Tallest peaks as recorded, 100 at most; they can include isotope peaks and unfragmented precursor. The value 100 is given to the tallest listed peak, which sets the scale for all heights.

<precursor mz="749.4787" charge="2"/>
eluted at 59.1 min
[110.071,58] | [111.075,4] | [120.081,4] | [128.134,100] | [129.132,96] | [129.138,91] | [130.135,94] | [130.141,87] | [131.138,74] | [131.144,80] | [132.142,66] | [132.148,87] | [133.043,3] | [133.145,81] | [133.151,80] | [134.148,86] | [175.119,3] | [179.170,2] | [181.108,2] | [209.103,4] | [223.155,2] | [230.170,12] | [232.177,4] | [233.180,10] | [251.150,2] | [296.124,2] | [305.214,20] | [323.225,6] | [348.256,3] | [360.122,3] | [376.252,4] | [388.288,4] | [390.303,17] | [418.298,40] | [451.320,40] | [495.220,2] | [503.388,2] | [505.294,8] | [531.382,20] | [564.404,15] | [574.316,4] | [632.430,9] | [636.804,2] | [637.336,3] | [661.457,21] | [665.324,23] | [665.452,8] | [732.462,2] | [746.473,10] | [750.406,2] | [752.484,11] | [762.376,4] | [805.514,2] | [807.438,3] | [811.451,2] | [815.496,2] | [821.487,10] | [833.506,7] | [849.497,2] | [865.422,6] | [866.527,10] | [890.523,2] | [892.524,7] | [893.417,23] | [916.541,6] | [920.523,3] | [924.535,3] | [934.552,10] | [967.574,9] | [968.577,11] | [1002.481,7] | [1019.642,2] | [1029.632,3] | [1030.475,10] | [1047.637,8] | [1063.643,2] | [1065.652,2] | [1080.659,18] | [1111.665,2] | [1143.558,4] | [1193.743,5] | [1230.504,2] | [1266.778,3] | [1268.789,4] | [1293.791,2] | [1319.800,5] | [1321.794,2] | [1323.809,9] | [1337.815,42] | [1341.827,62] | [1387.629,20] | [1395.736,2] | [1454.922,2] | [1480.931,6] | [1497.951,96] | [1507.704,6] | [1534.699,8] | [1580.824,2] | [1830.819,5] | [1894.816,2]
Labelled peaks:
128.134,reporter
129.132,reporter
129.138,reporter
130.135,reporter
130.141,reporter
131.138,reporter
131.144,reporter
132.142,reporter
132.148,reporter
133.145,reporter
133.151,reporter
134.148,reporter
305.214,intact tag
390.303,a1
418.298,b1
451.320,y1
503.388,a2
531.382,b2
564.404,y2
632.430,b3
665.452,y3
746.473,b4
752.484,y4
805.514,a5
815.496,b5-H2O
833.506,b5
849.497,y5-NH3
866.527,y5
916.541,b6-H2O
934.552,b6
967.574,y6
968.577,y6 isotope
1019.642,a7
1029.632,b7-H2O
1047.637,b7
1080.659,y7
1497.951,parent
Proposed peptide: (tmtpro)-IITNSTLK(tmtpro) [high]
Theoretical neutral mass: 1496.9423 Da
Precursor mass error: +0.3 ppm
Matched intensity: 74%
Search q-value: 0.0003
Protein: Neurofibromin 1 (Nf1, A0A0G2JWL3)
Protein positions: 417-424
Measured neutral mass: 1496.943 Da

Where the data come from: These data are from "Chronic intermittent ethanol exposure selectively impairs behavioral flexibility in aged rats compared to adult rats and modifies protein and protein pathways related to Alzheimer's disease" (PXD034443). The material is from Rattus norvegicus. Recorded for this sample: material: hippocampus; time: aged (70 weeks old at start); tmt mix: ethanol gavage and water gavage rats; fraction: 18. Proteins were digested with trypsin. The data come from Q Exactive HF.